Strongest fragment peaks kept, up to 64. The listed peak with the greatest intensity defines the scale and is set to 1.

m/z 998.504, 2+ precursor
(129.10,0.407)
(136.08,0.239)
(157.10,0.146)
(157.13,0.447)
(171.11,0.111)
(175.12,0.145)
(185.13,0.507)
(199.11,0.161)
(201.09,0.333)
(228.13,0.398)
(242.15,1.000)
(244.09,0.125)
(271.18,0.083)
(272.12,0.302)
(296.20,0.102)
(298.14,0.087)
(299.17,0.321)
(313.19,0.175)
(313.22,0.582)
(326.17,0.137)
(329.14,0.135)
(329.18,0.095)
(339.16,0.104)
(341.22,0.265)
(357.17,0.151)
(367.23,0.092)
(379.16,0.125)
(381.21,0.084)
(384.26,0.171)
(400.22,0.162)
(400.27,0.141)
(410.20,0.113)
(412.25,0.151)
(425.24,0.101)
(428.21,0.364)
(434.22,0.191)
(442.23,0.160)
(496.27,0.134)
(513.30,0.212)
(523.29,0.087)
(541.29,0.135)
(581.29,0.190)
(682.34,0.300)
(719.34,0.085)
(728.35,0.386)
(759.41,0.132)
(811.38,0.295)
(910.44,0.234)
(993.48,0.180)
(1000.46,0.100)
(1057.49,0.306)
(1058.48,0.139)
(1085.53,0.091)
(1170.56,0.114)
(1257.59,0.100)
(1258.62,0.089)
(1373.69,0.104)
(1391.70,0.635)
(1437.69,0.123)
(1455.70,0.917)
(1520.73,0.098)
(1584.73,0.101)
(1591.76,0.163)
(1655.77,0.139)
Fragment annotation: y(4) (434.22), y(5) +F (581.29), y(6) +T (682.34), y(7) +E (811.38), y(8) +V (910.44), y(9) +M[+15.9949] (1057.49), y(10) +I (1170.56), y(11) +S (1257.59), y(13) +PT (1455.70), y(13)^2 (728.35), y(14) +E (1584.73), y(15) +A (1655.77), b(2) +AI (185.13), b(3) +G (242.15), b(4) +V (341.22), b(5) +A (412.25), b(6) +E (541.29), y(1)-H2O (129.10), y(9)-CH4SO (993.48), y(13)-CH4SO (1391.70), y(13)-H2O (1437.69), y(13)-H2O^2 (719.34), b(6)-H2O (523.29), a(2) (157.13), a(4) (313.22), a(5) (384.26), a(6) (513.30), internal GV (157.10), internal IG (171.11), internal PT (199.11), internal AE (201.09), internal GVA (228.13), internal AEP (298.14), internal GVAE (357.17)
Call: AIGVAEPTSIM[+15.9949]VETFGTEK
Certainty: 99%
Not ruled out: none in contention
Chemical formula: C87H142N20O31S | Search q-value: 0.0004 | Measured neutral mass: 1994.993 Da

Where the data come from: The digesting enzyme was trypsin. Fragmentation was carried out by HCD, with Q Exactive as the instrument.